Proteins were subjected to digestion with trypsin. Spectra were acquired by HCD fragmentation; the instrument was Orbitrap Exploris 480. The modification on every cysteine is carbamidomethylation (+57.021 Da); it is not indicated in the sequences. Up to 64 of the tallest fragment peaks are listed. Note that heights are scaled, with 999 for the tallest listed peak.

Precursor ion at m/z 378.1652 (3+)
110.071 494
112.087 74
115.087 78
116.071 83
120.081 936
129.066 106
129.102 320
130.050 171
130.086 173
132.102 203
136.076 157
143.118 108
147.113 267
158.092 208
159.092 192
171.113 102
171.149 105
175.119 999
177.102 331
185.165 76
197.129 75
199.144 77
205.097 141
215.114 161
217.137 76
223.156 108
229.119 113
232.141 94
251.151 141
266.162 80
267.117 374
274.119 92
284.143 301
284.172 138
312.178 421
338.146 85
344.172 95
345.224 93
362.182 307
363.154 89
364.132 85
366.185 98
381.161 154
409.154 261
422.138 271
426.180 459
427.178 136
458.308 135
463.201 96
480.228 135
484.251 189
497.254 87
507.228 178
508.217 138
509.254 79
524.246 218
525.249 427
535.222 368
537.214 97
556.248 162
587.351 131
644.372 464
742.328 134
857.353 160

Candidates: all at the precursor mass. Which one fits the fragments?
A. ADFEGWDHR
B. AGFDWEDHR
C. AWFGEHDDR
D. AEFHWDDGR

B (AGFDWEDHR).

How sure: 0.99
Assignments: 175.119 -> y1+, 120.081 -> imm(F), 110.071 -> imm(H), 312.178 -> y2+, 158.092 -> y1-NH3+, 159.092 -> imm(W), 556.248 -> y4+, 857.353 -> y6+, 742.328 -> y5+, 129.066 -> b2+, 363.154 -> y5-NH3++, 112.087 -> imm(R-NH3)